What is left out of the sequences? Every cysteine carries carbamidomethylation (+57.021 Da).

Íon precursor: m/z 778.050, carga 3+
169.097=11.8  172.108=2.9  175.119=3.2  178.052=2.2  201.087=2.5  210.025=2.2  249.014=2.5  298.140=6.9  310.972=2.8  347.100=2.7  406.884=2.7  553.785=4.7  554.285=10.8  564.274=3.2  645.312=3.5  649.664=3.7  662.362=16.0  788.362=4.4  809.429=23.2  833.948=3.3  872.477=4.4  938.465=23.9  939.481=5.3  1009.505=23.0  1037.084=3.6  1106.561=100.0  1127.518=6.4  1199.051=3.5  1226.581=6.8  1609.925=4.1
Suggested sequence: AGGPGLEKAECGVPAEFSIWTR [90%]
Modified residues: only the fixed ones | Calculated monoisotopic mass: 2331.1318 Da | Bond coverage: 7 of 21
What each peak is:
- y1, 175.119
- y5, 662.362
- y6, 809.429
- y7, 938.465
- y8, 1009.505
- y9, 1106.561
- y9++, 553.785
- b12, 1127.518
- b13, 1226.581
- b7-H2O, 564.274
- int PA, 169.097
- int AE, 201.087
- int PAE, 298.140
- int ECG, 347.100

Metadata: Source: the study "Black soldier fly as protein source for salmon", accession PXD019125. The sample analysed here came from Salmo salar. The study tested how diets with graded levels of black soldier fly larvae meal or paste, replacing part of the protein of a fishmeal and plant protein control diet, affect gut health, immune response and the skin mucus proteome of pre-smolt Atlantic salmon. Seven diets (two controls, three larvae meal levels, two larvae paste levels) were fed to triplicate tanks for seven weeks, and skin mucus from three fish per diet was analysed by label-free proteomics. Sample details: material: skin mucus; time: 7 weeks of feeding. Enzyme used for proteolysis: trypsin. These are HCD spectra acquired on Q Exactive.